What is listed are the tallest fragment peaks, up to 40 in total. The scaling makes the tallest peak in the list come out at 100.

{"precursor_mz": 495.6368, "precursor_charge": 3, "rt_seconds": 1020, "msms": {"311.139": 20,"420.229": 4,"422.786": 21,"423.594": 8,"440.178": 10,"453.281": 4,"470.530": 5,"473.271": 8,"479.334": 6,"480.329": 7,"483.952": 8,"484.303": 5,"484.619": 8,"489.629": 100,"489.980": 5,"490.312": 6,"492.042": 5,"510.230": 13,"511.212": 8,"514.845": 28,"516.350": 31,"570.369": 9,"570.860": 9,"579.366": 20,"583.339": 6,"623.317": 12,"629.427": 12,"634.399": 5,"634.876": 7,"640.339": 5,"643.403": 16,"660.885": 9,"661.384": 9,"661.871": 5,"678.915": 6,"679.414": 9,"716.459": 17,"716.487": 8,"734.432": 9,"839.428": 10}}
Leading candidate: QAQEALKSLGALKK (almost certain)
PTMs: none; Molecular formula: C65H117N19O20; Calculated monoisotopic mass: 1483.8722 Da; Precursor mass error: +11.0 ppm; Share of listed intensity explained: 78%; Cleavages seen: 9 of 13; Source protein: Transducin beta-like protein 2 (Tbl2, Q9R099); Observed mass: 1483.889 Da
Peak labels:
489.629: parent-H2O+++
516.350: y5
514.845: y10++
422.786: y8++
311.139: b3-NH3
579.366: y11++
716.459: y7
643.403: y12++
510.230: b5-H2O
629.427: y6
623.317: b6-H2O
440.178: b4-NH3
839.428: b8-NH3
661.384: b13-NH3++
570.860: y11-NH3++
679.414: y13++ isotope
660.885: b13-H2O++
570.369: y11-H2O++
511.212: b5-NH3
634.876: y12-NH3++
479.334: y9++
678.915: y13++
634.399: y12-H2O++

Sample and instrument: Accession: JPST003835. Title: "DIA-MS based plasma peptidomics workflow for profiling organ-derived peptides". Sample: Mus musculus. Recorded for this sample: material: liver; extract: endogenous peptide extract. These are peptides measured without any protease digest. Instrument of acquisition: timsTOF HT.